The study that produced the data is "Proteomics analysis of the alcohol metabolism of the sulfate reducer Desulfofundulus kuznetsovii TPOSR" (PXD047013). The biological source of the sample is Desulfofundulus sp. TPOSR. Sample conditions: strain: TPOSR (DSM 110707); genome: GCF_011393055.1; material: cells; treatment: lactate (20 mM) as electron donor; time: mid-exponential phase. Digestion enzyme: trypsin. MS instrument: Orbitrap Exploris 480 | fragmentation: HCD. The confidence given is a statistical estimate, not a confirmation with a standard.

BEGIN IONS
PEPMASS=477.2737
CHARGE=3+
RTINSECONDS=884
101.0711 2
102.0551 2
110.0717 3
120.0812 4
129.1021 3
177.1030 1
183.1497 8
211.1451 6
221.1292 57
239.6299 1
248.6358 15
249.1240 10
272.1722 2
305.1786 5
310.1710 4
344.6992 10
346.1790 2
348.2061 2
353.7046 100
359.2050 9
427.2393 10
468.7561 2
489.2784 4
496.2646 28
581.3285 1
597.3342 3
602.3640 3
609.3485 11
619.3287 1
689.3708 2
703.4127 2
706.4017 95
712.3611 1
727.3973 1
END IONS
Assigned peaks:
489.2784	y4
602.3640	y5
129.1021	y1-18
703.4127	y6
102.0551	immonium E
581.3285	b5-17
727.3973	b6
First choice: KELLNETLADRK
Probability correct: 90%
PTMs: none
Molecular formula: C61H108N18O21
Theoretical neutral mass: 1428.7936 Da
Precursor mass error: +3.9 ppm
Cleavages seen: 3 of 11
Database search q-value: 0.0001
Protein: Translation initiation factor IF-2 (infB, A0A1M6B4N7)
Observed mass: 1428.799 Da
Another precursor seems to contribute: TFPLHSPR [z=2] - b2 249.1240, y2 272.1722, b3 346.1790, y3 359.2050, y4 496.2646, y5 609.3485, y6 706.4017